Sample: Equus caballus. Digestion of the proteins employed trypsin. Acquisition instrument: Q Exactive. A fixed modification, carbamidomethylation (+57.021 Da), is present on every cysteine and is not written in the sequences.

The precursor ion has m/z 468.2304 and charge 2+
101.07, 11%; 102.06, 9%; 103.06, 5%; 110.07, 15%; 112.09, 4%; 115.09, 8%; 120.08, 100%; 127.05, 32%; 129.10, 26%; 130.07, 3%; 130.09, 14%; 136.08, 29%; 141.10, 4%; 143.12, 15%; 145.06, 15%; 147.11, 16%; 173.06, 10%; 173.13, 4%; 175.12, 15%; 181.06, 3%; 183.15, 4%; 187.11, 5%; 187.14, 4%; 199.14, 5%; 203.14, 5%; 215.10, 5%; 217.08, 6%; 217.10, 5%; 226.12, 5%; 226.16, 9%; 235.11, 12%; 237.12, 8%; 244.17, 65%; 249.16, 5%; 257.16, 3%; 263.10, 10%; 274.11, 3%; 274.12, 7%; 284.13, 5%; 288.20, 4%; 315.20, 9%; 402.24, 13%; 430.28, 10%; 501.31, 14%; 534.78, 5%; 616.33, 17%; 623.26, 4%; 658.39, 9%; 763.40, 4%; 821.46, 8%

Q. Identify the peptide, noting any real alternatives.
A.
  GDFDVSAPK, firm

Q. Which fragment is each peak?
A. 120.08 (F immonium), 129.10 (y1-H2O), 130.09 (y1-NH3), 145.06 (a2), 147.11 (y1), 173.06 (b2), 187.11 (int(VS)), 215.10 (int(DV)), 226.16 (y2-H2O), 235.11 (int(DF-CO)), 244.17 (y2), 263.10 (int(DF)), 315.20 (y3), 402.24 (y4), 501.31 (y5), 616.33 (y6), 763.40 (y7)

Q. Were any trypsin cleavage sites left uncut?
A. No missed sites.